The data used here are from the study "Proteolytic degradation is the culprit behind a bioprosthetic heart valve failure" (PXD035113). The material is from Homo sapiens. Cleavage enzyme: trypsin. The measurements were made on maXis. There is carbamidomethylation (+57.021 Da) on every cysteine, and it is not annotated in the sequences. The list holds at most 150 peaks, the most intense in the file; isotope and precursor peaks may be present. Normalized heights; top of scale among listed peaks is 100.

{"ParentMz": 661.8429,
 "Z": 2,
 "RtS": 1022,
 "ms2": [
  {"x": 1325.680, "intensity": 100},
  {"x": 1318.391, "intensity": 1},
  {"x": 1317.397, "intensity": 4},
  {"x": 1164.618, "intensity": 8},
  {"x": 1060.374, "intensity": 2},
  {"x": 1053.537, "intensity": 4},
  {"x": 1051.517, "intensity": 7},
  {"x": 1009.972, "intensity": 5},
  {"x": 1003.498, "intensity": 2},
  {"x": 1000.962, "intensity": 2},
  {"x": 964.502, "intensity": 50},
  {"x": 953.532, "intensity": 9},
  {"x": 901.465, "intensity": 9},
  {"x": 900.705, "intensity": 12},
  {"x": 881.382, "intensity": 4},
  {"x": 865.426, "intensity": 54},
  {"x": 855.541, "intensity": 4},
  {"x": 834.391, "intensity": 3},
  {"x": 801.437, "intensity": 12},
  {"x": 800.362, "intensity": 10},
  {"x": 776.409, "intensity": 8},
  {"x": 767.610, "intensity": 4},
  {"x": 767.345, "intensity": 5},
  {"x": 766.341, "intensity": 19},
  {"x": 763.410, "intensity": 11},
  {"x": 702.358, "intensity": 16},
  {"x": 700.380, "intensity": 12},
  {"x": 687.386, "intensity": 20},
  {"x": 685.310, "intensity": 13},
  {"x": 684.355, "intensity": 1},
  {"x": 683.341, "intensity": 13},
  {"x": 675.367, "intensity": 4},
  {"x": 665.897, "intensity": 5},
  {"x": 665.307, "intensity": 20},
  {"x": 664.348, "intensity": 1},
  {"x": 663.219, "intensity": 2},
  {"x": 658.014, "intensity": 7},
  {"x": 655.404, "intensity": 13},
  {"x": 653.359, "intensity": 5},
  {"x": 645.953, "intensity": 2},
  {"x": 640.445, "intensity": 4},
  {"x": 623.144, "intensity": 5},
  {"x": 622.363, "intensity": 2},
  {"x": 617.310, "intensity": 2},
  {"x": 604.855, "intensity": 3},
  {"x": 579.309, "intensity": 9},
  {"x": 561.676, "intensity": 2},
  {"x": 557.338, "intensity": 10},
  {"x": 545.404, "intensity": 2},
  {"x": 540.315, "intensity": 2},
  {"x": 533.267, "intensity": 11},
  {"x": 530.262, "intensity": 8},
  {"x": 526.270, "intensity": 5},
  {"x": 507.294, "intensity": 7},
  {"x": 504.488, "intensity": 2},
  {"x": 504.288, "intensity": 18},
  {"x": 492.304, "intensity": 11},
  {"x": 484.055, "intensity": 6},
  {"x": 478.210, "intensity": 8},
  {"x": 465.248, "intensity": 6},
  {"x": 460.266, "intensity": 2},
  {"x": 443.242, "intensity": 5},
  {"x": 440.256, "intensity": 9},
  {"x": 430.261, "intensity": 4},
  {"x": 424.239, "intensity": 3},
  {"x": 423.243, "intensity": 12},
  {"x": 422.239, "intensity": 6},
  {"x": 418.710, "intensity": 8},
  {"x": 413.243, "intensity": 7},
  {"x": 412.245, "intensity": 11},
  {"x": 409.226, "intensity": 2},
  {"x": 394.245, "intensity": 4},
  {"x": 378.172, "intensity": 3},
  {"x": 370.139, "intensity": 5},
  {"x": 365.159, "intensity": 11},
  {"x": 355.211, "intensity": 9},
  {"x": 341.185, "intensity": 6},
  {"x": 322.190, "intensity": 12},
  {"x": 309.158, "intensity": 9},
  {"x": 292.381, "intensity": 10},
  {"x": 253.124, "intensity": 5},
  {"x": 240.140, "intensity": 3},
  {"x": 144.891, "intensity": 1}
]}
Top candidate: GTLSVVTM[+15.9949]YHAK
Probability correct: 0.99
Modified residues: oxidation on M8; Calculated mass: 1321.6700 Da; Explained intensity: 29%; Neutral mass: 1321.671 Da; Specificity: one end was not made by the enzyme; Stretches of unproven order: G1-T2, M8-Y9, H10-K12
Ions assigned:
- b4-H2O, 341.185
- y3, 355.211
- b5-H2O, 440.256
- y9(2+), 526.270
- b6, 557.338
- y5, 665.307
- y6-CH4SO, 702.358
- y6, 766.341
- y6 M+1, 767.345
- y7, 865.426
- y8, 964.502
- y9, 1051.517
- y10, 1164.618